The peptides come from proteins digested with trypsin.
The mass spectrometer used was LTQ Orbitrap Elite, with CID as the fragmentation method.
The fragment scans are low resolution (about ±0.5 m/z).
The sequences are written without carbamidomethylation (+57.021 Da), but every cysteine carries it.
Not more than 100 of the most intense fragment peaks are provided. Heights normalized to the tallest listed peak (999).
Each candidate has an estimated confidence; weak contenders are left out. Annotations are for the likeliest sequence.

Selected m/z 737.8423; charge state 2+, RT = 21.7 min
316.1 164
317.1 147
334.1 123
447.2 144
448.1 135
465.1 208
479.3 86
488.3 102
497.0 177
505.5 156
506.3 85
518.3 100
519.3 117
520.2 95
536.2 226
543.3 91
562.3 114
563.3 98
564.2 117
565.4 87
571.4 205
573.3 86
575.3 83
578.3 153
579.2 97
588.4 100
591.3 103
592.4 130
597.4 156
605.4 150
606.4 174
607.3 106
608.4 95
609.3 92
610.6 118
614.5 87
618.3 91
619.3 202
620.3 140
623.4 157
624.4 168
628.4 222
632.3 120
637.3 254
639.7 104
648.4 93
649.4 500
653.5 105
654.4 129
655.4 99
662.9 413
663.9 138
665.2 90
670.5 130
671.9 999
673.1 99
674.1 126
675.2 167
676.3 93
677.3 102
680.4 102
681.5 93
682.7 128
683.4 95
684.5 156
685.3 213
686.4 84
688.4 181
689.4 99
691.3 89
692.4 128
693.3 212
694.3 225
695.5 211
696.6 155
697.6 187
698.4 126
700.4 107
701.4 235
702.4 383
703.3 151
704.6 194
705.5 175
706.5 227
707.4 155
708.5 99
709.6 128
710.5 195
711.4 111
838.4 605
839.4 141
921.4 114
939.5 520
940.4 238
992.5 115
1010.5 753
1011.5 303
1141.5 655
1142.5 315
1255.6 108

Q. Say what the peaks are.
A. y3 +NSN (334.1) | y4 +M (465.1) | y5 +A (536.2) | y6 +T (637.3) | b7 (838.4) | b8 +T (939.5) | b9 +A (1010.5) | b10 +M (1141.5) | b11 +N (1255.6) | b12^2 +S (671.9) | y3-18 (316.1) | y4-18 (447.2) | b8-18 (921.4) | b9-18 (992.5) | b7 13C (839.4) | b8 13C (940.4) | b9 13C (1011.5) | b10 13C (1142.5)

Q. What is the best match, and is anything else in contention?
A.
1. M(ox)VVQHNLTAMNSN, very high, 99%

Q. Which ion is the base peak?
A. The identity of the m/z 671.9 peak is b12^2: the first 12 residues (MVVQHNLTAMNS), charge 2+.

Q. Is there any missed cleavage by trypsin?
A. None.

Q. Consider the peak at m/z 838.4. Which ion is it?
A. What appears at m/z 838.4 is b7, namely the first 7 residues (MVVQHNL), charge 1+.

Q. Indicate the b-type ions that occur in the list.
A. b7, b8, b9, b10, b11 and b12.